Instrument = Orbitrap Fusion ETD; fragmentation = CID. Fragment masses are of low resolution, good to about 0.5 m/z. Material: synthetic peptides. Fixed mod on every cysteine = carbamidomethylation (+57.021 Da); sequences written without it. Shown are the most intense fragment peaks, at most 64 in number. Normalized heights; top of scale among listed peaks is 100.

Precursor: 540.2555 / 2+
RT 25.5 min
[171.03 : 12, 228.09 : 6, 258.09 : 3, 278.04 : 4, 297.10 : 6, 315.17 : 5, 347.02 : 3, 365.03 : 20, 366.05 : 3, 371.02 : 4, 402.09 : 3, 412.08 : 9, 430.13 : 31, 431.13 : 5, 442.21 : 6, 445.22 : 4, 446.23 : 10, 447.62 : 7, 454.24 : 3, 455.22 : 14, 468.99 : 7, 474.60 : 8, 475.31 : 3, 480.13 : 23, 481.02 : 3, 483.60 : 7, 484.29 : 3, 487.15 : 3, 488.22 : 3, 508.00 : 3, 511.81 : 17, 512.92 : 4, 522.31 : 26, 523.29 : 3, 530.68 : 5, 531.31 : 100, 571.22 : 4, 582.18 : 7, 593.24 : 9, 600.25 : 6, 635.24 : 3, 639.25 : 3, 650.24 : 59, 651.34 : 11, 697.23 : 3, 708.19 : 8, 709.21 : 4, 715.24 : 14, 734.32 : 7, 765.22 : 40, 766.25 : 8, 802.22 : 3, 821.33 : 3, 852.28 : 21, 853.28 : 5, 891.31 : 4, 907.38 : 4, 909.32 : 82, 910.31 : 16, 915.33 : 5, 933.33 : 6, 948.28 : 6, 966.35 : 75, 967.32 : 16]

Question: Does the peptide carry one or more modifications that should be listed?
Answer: No reportable modification.

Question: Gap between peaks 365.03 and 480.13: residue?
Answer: They sit 115.10 apart, and that matches aspartate (D) (residue mass 115.03).

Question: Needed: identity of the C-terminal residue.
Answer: K = lysine.

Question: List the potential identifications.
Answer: LGGSDGLDSMK (99%)

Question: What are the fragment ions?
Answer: b2+ at 171.03; b3+ at 228.09; y2+ at 278.04; b4+ at 315.17; y3-H2O+ at 347.02; y3+ at 365.03; y3+ iso1 at 366.05; a5+ at 402.09; b5-H2O+ at 412.08; b5+ at 430.13; b5+ iso1 at 431.13; y9-H2O++ at 446.23; y9++ at 455.22; y4+ at 480.13; y4+ iso1 at 481.02; y10++ at 483.60; b6+ at 487.15; parent-H2O++ at 531.31; b7-H2O+ at 582.18; y5+ at 593.24; b7+ at 600.25; y6+ at 650.24; y6+ iso1 at 651.34; b8-H2O+ at 697.23; b8+ at 715.24; y7+ at 765.22; y7+ iso1 at 766.25; b9+ at 802.22; y8+ at 852.28; y8+ iso1 at 853.28; y9-H2O+ at 891.31; y9+ at 909.32; y9+ iso1 at 910.31; b10-H2O+ at 915.33; b10+ at 933.33; y10-H2O+ at 948.28; y10+ at 966.35; y10+ iso1 at 967.32

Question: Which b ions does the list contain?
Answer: b2, b3, b4, b5, b6, b7, b8, b9 and b10.